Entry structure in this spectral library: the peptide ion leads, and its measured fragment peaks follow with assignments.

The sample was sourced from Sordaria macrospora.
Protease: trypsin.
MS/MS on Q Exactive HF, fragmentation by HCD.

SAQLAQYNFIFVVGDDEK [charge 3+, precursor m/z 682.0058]
147.113, 12 <y1>
159.077, 24 <b2>
197.128, 10
200.103, 22 <internal AQ>
219.150, 28 <internal FV-28>
233.165, 21 <internal FI-28>
234.124, 5
240.135, 5
242.150, 5 <internal QL>
245.077, 10 <internal DE>
247.144, 21 <internal FV>
249.159, 10
258.146, 27 <y2-18>
261.160, 13 <internal FI>
276.156, 33 <y2>
278.113, 15 <internal YN>
287.135, 34 <b3>
288.081, 15 <internal GDD>
313.187, 14 <internal AQL>
387.151, 17 <internal VGDD>
389.144, 12
391.182, 23 <y3>
400.220, 21 <b4>
425.181, 10 <internal YNF>
471.254, 17 <b5>
506.210, 11 <y4>
563.231, 70 <y5>
599.317, 11 <b6>
624.275, 11
644.289, 8 <y6-18>
662.300, 100 <y6>
737.352, 5
761.368, 44 <y7>
859.400, 9 <b8-17>
876.416, 10 <b8>
908.436, 90 <y8>
1021.514, 17 <y9>
1023.487, 31 <b9>
1088.590, 10
1346.226, 7
Confidence: high, 99%